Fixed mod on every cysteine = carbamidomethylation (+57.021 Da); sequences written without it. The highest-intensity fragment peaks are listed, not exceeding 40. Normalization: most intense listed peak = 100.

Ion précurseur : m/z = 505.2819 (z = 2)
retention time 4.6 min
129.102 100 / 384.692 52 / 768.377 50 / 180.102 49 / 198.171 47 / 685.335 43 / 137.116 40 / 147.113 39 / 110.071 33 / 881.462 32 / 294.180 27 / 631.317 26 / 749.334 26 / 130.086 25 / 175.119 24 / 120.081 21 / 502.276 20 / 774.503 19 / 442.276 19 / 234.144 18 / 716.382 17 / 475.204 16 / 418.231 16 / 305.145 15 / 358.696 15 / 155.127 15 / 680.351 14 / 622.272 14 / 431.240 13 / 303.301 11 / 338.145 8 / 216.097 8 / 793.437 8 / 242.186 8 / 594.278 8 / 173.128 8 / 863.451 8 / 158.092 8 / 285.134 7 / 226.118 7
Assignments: 147.113 = y1 +K, 294.180 = y2 +F, 431.240 = y3 +H, 502.276 = y4 +A, 631.317 = y5 +E, 768.377 = y6 +H, 384.692 = y6(2+), 881.462 = y7 +L, 242.186 = b2 +KL, 716.382 = b6, 358.696 = b6(2+), 863.451 = b7 +F, 129.102 = y1-18, 130.086 = y1-17, 285.134 = internal HF, 338.145 = internal HEA, 475.204 = internal HEAH, 110.071 = imm. H, 120.081 = imm. F
Ranking:
* KLHEAHFK, 0.99
PTMs: none
Calculated mass: 1008.5505 Da
Mass error: -1.2 ppm
Matched intensity: 55%
Protein match: Nucleolar and spindle-associated protein 1 (NUSAP1, Q9BXS6)
Location: 187-194
Taxon: Homo sapiens

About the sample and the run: The material is from Homo sapiens. The sample: strain: HEK293; material: cells; extract: total proteome; method: SILAC labelling; fraction: 01. The sample was digested using trypsin. MS/MS fragmentation: HCD.